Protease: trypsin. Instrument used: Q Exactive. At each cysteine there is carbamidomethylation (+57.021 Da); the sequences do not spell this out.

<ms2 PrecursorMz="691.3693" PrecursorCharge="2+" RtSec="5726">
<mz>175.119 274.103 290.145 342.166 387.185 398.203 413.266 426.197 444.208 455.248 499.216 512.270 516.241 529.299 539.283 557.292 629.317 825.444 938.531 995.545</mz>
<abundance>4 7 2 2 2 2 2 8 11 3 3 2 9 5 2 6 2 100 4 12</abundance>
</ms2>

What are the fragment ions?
[(175.12, "y1"), (290.15, "y2"), (516.24, "y4"), (629.32, "y5"), (825.44, "y7"), (938.53, "y8"), (995.55, "y9"), (274.10, "b3"), (387.19, "b4"), (444.21, "b5"), (557.29, "b6"), (499.22, "y4-NH3"), (426.20, "b5-H2O"), (539.28, "b6-H2O"), (529.30, "a6")]

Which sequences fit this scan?
1. TGDLGIPVIPEDR: 99%

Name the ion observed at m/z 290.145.
The identity of the m/z 290.145 peak is y2: the last 2 residues (DR), charge 1+.